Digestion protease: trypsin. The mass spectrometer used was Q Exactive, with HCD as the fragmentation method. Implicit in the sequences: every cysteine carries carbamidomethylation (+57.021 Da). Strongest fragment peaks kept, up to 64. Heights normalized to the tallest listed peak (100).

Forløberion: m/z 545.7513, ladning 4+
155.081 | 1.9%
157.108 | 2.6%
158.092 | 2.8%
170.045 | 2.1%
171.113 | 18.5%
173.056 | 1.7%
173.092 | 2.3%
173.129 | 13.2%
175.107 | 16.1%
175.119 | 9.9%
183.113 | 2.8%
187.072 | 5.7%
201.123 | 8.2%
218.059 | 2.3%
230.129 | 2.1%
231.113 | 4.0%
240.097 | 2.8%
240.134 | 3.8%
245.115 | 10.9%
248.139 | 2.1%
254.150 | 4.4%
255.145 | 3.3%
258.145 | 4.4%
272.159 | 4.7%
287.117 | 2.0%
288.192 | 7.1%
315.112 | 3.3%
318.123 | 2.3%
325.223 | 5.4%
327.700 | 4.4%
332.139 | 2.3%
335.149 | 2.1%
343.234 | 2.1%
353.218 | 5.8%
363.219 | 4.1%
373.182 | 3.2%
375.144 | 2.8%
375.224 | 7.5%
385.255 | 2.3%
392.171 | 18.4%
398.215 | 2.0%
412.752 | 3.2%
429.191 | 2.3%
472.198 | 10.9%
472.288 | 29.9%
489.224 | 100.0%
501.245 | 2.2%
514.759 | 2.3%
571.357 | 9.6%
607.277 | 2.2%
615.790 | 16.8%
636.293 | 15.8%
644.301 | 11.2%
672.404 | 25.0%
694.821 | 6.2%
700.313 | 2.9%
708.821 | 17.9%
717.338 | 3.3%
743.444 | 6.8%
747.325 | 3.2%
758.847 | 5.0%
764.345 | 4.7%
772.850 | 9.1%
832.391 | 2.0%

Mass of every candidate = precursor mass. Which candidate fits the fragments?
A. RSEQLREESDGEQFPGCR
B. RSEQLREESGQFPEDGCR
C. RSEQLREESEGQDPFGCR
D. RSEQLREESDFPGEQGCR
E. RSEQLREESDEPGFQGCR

Candidate A. Matched b and y ion counts: 14 for A, 6 for B, 8 for C, 7 for D and 7 for E.

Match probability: 99%
Assigned peaks:
175.119 y1
335.149 y2
392.171 y3
489.224 y4
245.115 y4 2+
636.293 y5
764.345 y6
373.182 b3
501.245 b4
514.759 b8 2+
615.790 b10 2+
644.301 b11 2+
708.821 b12 2+
772.850 b13 2+
157.108 y1-H2O
158.092 y1-NH3
318.123 y2-NH3
375.144 y3-NH3
472.198 y4-NH3
747.325 y6-NH3
607.277 b10-NH3 2+
700.313 b12-NH3 2+
155.081 int. PG
173.056 int. DG
187.072 int. GE
218.059 int. GC
315.112 int. PGC